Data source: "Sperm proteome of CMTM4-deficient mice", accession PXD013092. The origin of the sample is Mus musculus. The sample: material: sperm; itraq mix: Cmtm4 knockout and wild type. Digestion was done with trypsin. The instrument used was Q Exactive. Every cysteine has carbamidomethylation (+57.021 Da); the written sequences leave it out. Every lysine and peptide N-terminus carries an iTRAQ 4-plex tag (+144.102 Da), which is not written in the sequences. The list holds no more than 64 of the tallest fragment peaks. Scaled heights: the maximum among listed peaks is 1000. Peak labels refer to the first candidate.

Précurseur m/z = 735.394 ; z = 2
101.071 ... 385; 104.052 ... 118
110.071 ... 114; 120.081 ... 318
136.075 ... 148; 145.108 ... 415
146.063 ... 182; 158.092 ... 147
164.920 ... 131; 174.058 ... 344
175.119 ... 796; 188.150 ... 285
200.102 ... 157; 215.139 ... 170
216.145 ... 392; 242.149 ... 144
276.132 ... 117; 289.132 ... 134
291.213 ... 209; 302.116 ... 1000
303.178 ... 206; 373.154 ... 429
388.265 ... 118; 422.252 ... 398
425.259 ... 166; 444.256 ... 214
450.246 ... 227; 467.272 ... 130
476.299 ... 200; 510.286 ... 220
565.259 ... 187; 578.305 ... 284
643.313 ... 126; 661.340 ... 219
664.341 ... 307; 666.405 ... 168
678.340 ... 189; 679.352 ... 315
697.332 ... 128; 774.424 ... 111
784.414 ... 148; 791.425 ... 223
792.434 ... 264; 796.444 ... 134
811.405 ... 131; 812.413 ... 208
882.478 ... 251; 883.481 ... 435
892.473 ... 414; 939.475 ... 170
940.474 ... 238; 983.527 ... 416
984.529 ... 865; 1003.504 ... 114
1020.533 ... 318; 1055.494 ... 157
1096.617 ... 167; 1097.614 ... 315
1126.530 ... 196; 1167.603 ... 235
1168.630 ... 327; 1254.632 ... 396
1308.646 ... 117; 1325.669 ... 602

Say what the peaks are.
mz,ion
175.12,y1
565.26,y4
678.34,y5
791.43,y6
892.47,y7
1020.53,y8
1167.60,y9
1254.63,y10
216.15,b1
303.18,b2
450.25,b3
578.31,b4
679.35,b5
792.43,b6
158.09,y1-NH3
289.13,y2-NH3
1003.50,y8-NH3
661.34,b5-H2O
774.42,b6-H2O
188.15,a1
422.25,a3
101.07,immonium Q
104.05,immonium M
120.08,immonium F
145.11,tag ion

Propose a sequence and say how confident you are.
#1 ASFQTLIQMMR (very likely)

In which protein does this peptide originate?
Inositol 1,4,5-trisphosphate-gated calcium channel ITPR1 (Itpr1, P11881), residues 1349 to 1359.

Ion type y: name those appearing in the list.
y1, y4, y5, y6, y7, y8, y9 and y10.

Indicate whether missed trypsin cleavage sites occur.
Missed cleavages: none.

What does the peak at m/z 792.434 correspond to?
The identity of the m/z 792.434 peak is b6: the first 6 residues (ASFQTL), charge 1+.